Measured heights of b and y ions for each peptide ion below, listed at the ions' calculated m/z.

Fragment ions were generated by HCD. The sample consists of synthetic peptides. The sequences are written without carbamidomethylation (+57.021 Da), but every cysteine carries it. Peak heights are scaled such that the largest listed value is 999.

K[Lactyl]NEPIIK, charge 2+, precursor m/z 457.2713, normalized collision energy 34
• m/z=147.113 intensity=999 label=y1
• m/z=260.197 intensity=651 label=y2
• m/z=315.166 intensity=579 label=b2
• m/z=357.213 intensity=22 label=y6(2+)
• m/z=373.281 intensity=65 label=y3
• m/z=444.209 intensity=617 label=b3
• m/z=470.334 intensity=689 label=y4
• m/z=541.262 intensity=176 label=b4
• m/z=599.376 intensity=184 label=y5
• m/z=654.346 intensity=183 label=b5
• m/z=713.419 intensity=554 label=y6
• m/z=767.430 intensity=34 label=b6

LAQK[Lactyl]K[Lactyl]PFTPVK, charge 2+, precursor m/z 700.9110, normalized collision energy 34
• m/z=147.113 intensity=256 label=y1
• m/z=185.128 intensity=156 label=b2
• m/z=246.181 intensity=51 label=y2
• m/z=313.187 intensity=134 label=b3
• m/z=343.234 intensity=639 label=y3
• m/z=444.282 intensity=197 label=y4
• m/z=444.763 intensity=28 label=y7(2+)
• m/z=513.303 intensity=120 label=b4
• m/z=544.821 intensity=20 label=y8(2+)
• m/z=578.324 intensity=22 label=b9(2+)
• m/z=591.350 intensity=33 label=y5
• m/z=608.850 intensity=24 label=y9(2+)
• m/z=627.858 intensity=21 label=b10(2+)
• m/z=688.403 intensity=999 label=y6
• m/z=713.419 intensity=60 label=b5
• m/z=888.519 intensity=387 label=y7
• m/z=1058.588 intensity=18 label=b8
• m/z=1088.635 intensity=288 label=y8
• m/z=1216.694 intensity=87 label=y9
• m/z=1287.731 intensity=38 label=y10

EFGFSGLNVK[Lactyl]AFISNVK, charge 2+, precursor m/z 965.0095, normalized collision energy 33
• m/z=147.113 intensity=247 label=y1
• m/z=246.181 intensity=162 label=y2
• m/z=277.118 intensity=192 label=b2
• m/z=334.140 intensity=309 label=b3
• m/z=360.224 intensity=155 label=y3
• m/z=447.256 intensity=999 label=y4
• m/z=481.208 intensity=53 label=b4
• m/z=560.340 intensity=359 label=y5
• m/z=707.409 intensity=440 label=y6
• m/z=778.446 intensity=601 label=y7
• m/z=852.389 intensity=50 label=b8
• m/z=978.562 intensity=737 label=y8
• m/z=1077.630 intensity=345 label=y9
• m/z=1191.673 intensity=568 label=y10
• m/z=1304.757 intensity=116 label=y11
• m/z=1361.779 intensity=296 label=y12
• m/z=1448.811 intensity=374 label=y13
• m/z=1652.901 intensity=54 label=y15

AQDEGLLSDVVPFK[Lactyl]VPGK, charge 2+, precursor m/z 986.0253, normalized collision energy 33
• m/z=147.113 intensity=84 label=y1
• m/z=200.103 intensity=150 label=b2
• m/z=204.134 intensity=164 label=y2
• m/z=301.187 intensity=999 label=y3
• m/z=315.130 intensity=150 label=b3
• m/z=400.255 intensity=261 label=y4
• m/z=444.173 intensity=38 label=b4
• m/z=501.194 intensity=46 label=b5
• m/z=600.372 intensity=68 label=y5
• m/z=614.278 intensity=113 label=b6
• m/z=727.362 intensity=49 label=b7
• m/z=747.440 intensity=19 label=y6
• m/z=786.401 intensity=6 label=b14(2+)
• m/z=814.394 intensity=16 label=b8
• m/z=844.493 intensity=631 label=y7
• m/z=929.421 intensity=36 label=b9
• m/z=943.561 intensity=132 label=y8
• m/z=1028.490 intensity=48 label=b10
• m/z=1042.630 intensity=56 label=y9
• m/z=1127.558 intensity=20 label=b11
• m/z=1157.656 intensity=71 label=y10
• m/z=1244.688 intensity=197 label=y11
• m/z=1357.773 intensity=125 label=y12
• m/z=1470.857 intensity=15 label=y13
• m/z=1527.878 intensity=30 label=y14
• m/z=1656.921 intensity=6 label=y15
• m/z=1771.948 intensity=5 label=y16

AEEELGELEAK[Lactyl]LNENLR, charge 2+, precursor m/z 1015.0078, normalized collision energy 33
• m/z=175.119 intensity=254 label=y1
• m/z=201.087 intensity=531 label=b2
• m/z=288.203 intensity=176 label=y2
• m/z=330.130 intensity=307 label=b3
• m/z=402.246 intensity=174 label=y3
• m/z=459.172 intensity=280 label=b4
• m/z=531.289 intensity=145 label=y4
• m/z=572.256 intensity=41 label=b5
• m/z=629.278 intensity=69 label=b6
• m/z=645.331 intensity=402 label=y5
• m/z=758.320 intensity=88 label=b7
• m/z=758.416 intensity=466 label=y6
• m/z=871.404 intensity=55 label=b8
• m/z=871.410 intensity=55 label=b15(2+)
• m/z=958.532 intensity=424 label=y7
• m/z=1029.569 intensity=809 label=y8
• m/z=1158.611 intensity=728 label=y9
• m/z=1271.695 intensity=647 label=y10
• m/z=1400.738 intensity=215 label=y11
• m/z=1457.759 intensity=999 label=y12
• m/z=1570.844 intensity=265 label=y13

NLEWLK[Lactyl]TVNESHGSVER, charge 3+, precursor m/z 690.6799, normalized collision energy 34
• m/z=175.119 intensity=372 label=y1
• m/z=228.134 intensity=935 label=b2
• m/z=274.145 intensity=22 label=y5(2+)
• m/z=304.162 intensity=88 label=y2
• m/z=342.675 intensity=55 label=y6(2+)
• m/z=357.177 intensity=677 label=b3
• m/z=386.191 intensity=79 label=y7(2+)
• m/z=403.230 intensity=73 label=y3
• m/z=490.262 intensity=95 label=y4
• m/z=507.734 intensity=212 label=y9(2+)
• m/z=543.256 intensity=84 label=b4
• m/z=547.283 intensity=597 label=y5
• m/z=557.268 intensity=162 label=y10(2+)
• m/z=607.792 intensity=360 label=y11(2+)
• m/z=656.340 intensity=138 label=b5
• m/z=684.342 intensity=341 label=y6
• m/z=707.850 intensity=718 label=y12(2+)
• m/z=764.392 intensity=320 label=y13(2+)
• m/z=771.374 intensity=550 label=y7
• m/z=834.405 intensity=67 label=b14(2+)
• m/z=856.456 intensity=23 label=b6
• m/z=857.431 intensity=177 label=y14(2+)
• m/z=900.417 intensity=362 label=y8
• m/z=921.953 intensity=158 label=y15(2+)
• m/z=1014.460 intensity=914 label=y9
• m/z=1113.528 intensity=496 label=y10
• m/z=1214.576 intensity=999 label=y11
• m/z=1414.692 intensity=385 label=y12
• m/z=1527.776 intensity=87 label=y13

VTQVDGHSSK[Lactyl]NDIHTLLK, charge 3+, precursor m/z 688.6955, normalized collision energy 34
• m/z=147.113 intensity=985 label=y1
• m/z=187.144 intensity=154 label=y3(2+)
• m/z=201.123 intensity=999 label=b2
• m/z=260.197 intensity=359 label=y2
• m/z=329.182 intensity=368 label=b3
• m/z=373.281 intensity=293 label=y3
• m/z=474.329 intensity=413 label=y4
• m/z=477.274 intensity=119 label=y8(2+)
• m/z=611.388 intensity=451 label=y5
• m/z=724.472 intensity=276 label=y6
• m/z=732.894 intensity=122 label=y12(2+)
• m/z=737.358 intensity=183 label=b7
• m/z=761.405 intensity=327 label=y13(2+)
• m/z=818.918 intensity=290 label=y14(2+)
• m/z=839.499 intensity=142 label=y7
• m/z=868.452 intensity=765 label=y15(2+)
• m/z=932.482 intensity=257 label=y16(2+)
• m/z=953.541 intensity=199 label=y8
• m/z=983.005 intensity=349 label=y17(2+)
• m/z=1240.690 intensity=256 label=y10
• m/z=1327.722 intensity=531 label=y11

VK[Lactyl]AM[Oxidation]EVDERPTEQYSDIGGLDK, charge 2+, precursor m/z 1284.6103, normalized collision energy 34
• m/z=147.113 intensity=234 label=y1
• m/z=262.140 intensity=650 label=y2
• m/z=300.192 intensity=780 label=b2
• m/z=371.229 intensity=338 label=b3
• m/z=375.224 intensity=209 label=y3
• m/z=432.245 intensity=453 label=y4
• m/z=489.267 intensity=999 label=y5
• m/z=602.351 intensity=738 label=y6
• m/z=804.410 intensity=170 label=y8

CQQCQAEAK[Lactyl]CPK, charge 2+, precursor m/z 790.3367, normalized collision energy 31
• m/z=147.113 intensity=120 label=y1
• m/z=244.166 intensity=159 label=y2
• m/z=804.392 intensity=999 label=y6
• m/z=1176.477 intensity=249 label=b9

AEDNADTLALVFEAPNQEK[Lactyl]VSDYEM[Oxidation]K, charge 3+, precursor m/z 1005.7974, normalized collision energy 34
• m/z=147.113 intensity=151 label=y1
• m/z=201.087 intensity=196 label=b2
• m/z=212.099 intensity=412 label=y3(2+)
• m/z=294.148 intensity=548 label=y2
• m/z=316.114 intensity=91 label=b3
• m/z=423.191 intensity=228 label=y3
• m/z=430.157 intensity=118 label=b4
• m/z=501.194 intensity=228 label=b5
• m/z=586.254 intensity=366 label=y4
• m/z=616.221 intensity=117 label=b6
• m/z=672.803 intensity=53 label=y10(2+)
• m/z=701.281 intensity=168 label=y5
• m/z=717.269 intensity=134 label=b7
• m/z=778.351 intensity=441 label=y12(2+)
• m/z=788.313 intensity=999 label=y6
• m/z=813.869 intensity=99 label=y13(2+)
• m/z=830.353 intensity=313 label=b8
• m/z=887.382 intensity=594 label=y7
• m/z=901.390 intensity=502 label=b9
• m/z=1014.474 intensity=363 label=b10
• m/z=1087.498 intensity=394 label=y8
• m/z=1113.542 intensity=125 label=b11
• m/z=1216.540 intensity=197 label=y9
• m/z=1344.599 intensity=130 label=y10
• m/z=1458.642 intensity=93 label=y11
• m/z=1555.694 intensity=457 label=y12
• m/z=1626.732 intensity=104 label=y13

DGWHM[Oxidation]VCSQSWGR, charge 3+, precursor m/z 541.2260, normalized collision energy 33
• m/z=173.056 intensity=58 label=b2
• m/z=175.119 intensity=851 label=y1
• m/z=232.140 intensity=240 label=y2
• m/z=371.652 intensity=66 label=b6(2+)
• m/z=418.220 intensity=344 label=y3
• m/z=496.194 intensity=126 label=b4
• m/z=505.252 intensity=999 label=y4
• m/z=633.310 intensity=188 label=y5
• m/z=643.229 intensity=295 label=b5
• m/z=720.342 intensity=536 label=y6
• m/z=742.298 intensity=317 label=b6

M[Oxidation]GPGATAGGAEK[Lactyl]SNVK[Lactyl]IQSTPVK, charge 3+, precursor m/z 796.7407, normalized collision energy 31
• m/z=147.113 intensity=655 label=y1
• m/z=205.064 intensity=79 label=b2
• m/z=246.181 intensity=46 label=y2
• m/z=343.234 intensity=723 label=y3
• m/z=359.138 intensity=87 label=b4
• m/z=430.175 intensity=133 label=b5
• m/z=444.282 intensity=195 label=y4
• m/z=486.790 intensity=22 label=y8(2+)
• m/z=531.223 intensity=75 label=b6
• m/z=531.314 intensity=676 label=y5
• m/z=536.324 intensity=40 label=y9(2+)
• m/z=602.260 intensity=432 label=b7
• m/z=602.269 intensity=432 label=b13(2+)
• m/z=659.372 intensity=567 label=y6
• m/z=716.303 intensity=34 label=b9
• m/z=736.920 intensity=21 label=y12(2+)
• m/z=772.456 intensity=639 label=y7
• m/z=787.340 intensity=218 label=b10
• m/z=916.383 intensity=297 label=b11
• m/z=972.572 intensity=999 label=y8
• m/z=1071.641 intensity=527 label=y9
• m/z=1092.579 intensity=89 label=y21(2+)
• m/z=1116.499 intensity=48 label=b12
• m/z=1185.684 intensity=160 label=y10
• m/z=1203.531 intensity=52 label=b13
• m/z=1272.716 intensity=496 label=y11
• m/z=1416.642 intensity=175 label=b15